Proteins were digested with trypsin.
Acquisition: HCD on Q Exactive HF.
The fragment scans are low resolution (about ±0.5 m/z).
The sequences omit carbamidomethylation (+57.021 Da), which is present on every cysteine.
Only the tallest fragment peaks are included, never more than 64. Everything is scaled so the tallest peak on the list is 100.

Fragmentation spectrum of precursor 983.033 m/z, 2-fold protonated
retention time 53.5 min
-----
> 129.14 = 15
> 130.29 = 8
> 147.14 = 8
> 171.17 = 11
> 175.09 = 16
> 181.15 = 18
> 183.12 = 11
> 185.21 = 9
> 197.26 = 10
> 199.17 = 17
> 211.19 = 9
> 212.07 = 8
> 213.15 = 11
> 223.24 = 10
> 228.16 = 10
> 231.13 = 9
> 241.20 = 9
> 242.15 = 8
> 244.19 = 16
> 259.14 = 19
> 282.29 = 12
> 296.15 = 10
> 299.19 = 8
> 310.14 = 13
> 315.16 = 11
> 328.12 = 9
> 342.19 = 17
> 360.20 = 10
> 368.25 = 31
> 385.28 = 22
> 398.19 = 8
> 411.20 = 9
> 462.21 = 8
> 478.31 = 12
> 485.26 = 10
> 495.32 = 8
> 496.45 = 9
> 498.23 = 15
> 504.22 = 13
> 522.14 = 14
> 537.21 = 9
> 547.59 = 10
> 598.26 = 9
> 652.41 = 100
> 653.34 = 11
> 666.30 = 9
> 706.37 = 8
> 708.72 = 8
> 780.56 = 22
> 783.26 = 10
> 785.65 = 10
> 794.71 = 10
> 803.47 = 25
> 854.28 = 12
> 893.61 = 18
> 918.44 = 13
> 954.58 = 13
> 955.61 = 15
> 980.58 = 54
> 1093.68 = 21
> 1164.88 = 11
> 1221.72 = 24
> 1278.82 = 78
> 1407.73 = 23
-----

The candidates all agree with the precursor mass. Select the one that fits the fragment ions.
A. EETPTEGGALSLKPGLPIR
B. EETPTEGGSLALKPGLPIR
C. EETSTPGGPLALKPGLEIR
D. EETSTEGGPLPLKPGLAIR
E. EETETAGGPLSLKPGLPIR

Select A (EETPTEGGALSLKPGLPIR).

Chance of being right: 99%
Fragment assignments: 175.09 y1+ | 231.13 a2+ | 259.14 b2+ | 342.19 b3-H2O+ | 360.20 b3+ | 368.25 y3-NH3+ | 385.28 y3+ | 498.23 y4+ | 547.59 y10++ | 652.41 y6+ | 653.34 y6+ iso1 | 780.56 y7+ | 783.26 b8-H2O+ | 803.47 y16++ | 854.28 b9-H2O+ or y17++ | 893.61 y8+ | 980.58 y9+ | 1093.68 y10+ | 1164.88 y11+ | 1221.72 y12+ | 1278.82 y13+ | 1407.73 y14+